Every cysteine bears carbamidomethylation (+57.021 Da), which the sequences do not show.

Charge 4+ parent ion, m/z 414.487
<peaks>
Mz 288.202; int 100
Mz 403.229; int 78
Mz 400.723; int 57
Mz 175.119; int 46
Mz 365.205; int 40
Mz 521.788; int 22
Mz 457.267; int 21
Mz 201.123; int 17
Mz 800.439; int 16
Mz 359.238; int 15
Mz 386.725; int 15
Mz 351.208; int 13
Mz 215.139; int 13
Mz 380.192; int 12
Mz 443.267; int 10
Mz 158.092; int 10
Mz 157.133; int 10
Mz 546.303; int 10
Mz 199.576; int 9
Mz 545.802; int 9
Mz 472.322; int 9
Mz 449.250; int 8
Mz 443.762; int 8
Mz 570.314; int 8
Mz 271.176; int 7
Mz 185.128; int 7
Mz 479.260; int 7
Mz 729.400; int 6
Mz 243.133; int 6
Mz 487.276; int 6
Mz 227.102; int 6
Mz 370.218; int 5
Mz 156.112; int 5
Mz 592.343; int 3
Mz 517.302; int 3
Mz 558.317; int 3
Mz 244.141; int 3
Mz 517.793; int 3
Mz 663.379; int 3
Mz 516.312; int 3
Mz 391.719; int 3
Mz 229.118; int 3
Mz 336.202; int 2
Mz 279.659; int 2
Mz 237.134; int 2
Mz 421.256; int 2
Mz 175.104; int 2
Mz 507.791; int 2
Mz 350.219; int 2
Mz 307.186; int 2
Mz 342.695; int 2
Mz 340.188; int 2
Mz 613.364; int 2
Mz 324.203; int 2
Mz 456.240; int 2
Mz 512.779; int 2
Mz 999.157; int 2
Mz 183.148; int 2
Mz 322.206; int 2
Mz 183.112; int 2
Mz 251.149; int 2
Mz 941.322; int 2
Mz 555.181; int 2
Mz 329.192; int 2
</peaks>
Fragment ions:
157.133 internal-AL-CO
158.092 y1-NH3
175.119 y1
185.128 internal-AL
201.123 internal-LD-CO
215.139 a2
227.102 internal-EP
229.118 internal-LD
237.134 internal-HV
243.133 b2
251.149 internal-LH
271.176 y2-NH3
288.202 y2
307.186 y5++
340.188 internal-LEP
350.219 internal-HVL
365.205 b6++
380.192 b3
391.719 b7-H2O++
400.723 b7++
403.229 y3
421.256 internal-VLHA
457.267 b8++
479.260 b4
487.276 internal-HVLH
512.779 b9-H2O++
516.312 y4
521.788 b9++
570.314 b10++
592.343 b5
613.364 y5
729.400 b6
800.439 b7
Putative peptide: LEHVLHALEPLDLR
Match confidence: near certain
Modified residues: none | Bond coverage: 12 of 13 | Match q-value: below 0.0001 | Order taken from the database: L1-E2

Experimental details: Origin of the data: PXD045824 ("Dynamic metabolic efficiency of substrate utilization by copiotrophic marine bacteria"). Species listed for the study: Alteromonas macleodii and Ruegeria pomeroyi DSS-3. Conditions of this sample: strain: DSS-3; material: cells; medium: acetate. The peptides result from digestion with trypsin. Instrument: Orbitrap Fusion.